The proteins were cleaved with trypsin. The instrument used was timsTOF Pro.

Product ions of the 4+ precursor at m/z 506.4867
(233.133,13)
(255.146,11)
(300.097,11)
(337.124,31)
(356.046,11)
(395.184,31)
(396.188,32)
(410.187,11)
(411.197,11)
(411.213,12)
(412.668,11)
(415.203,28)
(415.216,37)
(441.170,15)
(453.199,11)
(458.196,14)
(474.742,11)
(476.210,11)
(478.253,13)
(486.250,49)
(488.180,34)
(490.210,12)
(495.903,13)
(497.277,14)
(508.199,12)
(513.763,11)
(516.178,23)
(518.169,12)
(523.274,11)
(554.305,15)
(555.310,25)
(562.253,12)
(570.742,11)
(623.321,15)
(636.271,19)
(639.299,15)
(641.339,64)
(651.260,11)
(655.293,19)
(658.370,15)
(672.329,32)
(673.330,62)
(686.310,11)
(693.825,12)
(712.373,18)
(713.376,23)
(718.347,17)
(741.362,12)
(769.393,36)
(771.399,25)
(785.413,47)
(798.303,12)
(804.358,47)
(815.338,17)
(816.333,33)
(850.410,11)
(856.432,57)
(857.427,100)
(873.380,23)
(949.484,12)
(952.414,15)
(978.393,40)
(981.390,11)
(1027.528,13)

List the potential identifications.
1. YGNKPEDC(pam)PYLWAHMK - high

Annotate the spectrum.
WAH internal at 395.18, y3 at 415.22, y7²⁺ at 474.74, y4 at 486.25, PEDC(pam) internal at 516.18, y8²⁺ at 523.27, y5-NH3 at 655.29, y5 at 672.33, y6 at 785.41, b7 at 804.36, b14²⁺ at 873.38, b8 at 978.39

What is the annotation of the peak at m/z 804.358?
Peak m/z 804.358 -> b7: the first 7 residues (YGNKPED), charge 1+.

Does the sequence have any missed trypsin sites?
No missed sites.

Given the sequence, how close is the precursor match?
That is an error of +2.4 ppm, since the calculated m/z is 506.4855.